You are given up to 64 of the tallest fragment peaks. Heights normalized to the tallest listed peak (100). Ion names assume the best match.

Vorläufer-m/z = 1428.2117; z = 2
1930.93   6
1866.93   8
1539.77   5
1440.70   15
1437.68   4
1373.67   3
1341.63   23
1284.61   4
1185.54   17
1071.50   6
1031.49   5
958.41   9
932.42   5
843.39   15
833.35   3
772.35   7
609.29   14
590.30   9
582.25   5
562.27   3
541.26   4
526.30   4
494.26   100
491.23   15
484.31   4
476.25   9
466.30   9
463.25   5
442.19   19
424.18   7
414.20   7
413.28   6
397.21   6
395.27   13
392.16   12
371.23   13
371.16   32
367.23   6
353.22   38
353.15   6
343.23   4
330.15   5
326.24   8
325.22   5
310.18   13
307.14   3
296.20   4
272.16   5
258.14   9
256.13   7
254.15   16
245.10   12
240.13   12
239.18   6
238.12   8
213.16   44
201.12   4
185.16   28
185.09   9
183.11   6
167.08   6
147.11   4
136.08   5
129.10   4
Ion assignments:
y(1)-18	129.10
Y immonium	136.08
y(1)	147.11
int PS-18	167.08
int IS-18	183.11
int PS	185.09
a(2)	185.16
int IS	201.12
b(2)	213.16
int SAP-18	238.12
int PM[+15.9949]	245.10
int ISA-18	254.15
int SAP	256.13
int ISA	272.16
y(2)	310.18
b(3)	326.24
int PSAD	371.16
int PM[+15.9949]F	392.16
b(4)-18	395.27
y(3)	397.21
b(4)	413.28
int NLDA	414.20
int PSADA	442.19
b(5)-18	466.30
y(4)-18	476.25
b(5)	484.31
int PM[+15.9949]FV	491.23
y(4)	494.26
int PM[+15.9949]FVV	590.30
y(5)	609.29
y(6)	772.35
y(7)	843.39
y(8)	958.41
y(9)	1071.50
y(10)	1185.54
y(11)	1284.61
y(12)	1341.63
y(13)	1440.70
y(14)	1539.77
y(17)-64	1866.93
y(17)	1930.93
First choice: VIISAPSADAPM[+15.9949]FVVGVNLDAYDPSYK
Chance of being right: 99%
Modifications: oxidation on M12 | Theoretical neutral mass: 2854.4099 Da | Error: -0.4 ppm | Cleavages seen: 19 of 26 | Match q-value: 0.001

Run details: The study's record names Spodoptera frugiperda and Trichoplusia ni. The sample: strain: Sf21; material: cells; extract: tryptic peptides, high pH reversed-phase prefractionated; method: MaxQuant Andromeda peak list, HCD FTMS. The proteins had been digested by trypsin. Note that fragments of known charge are reported as if singly charged.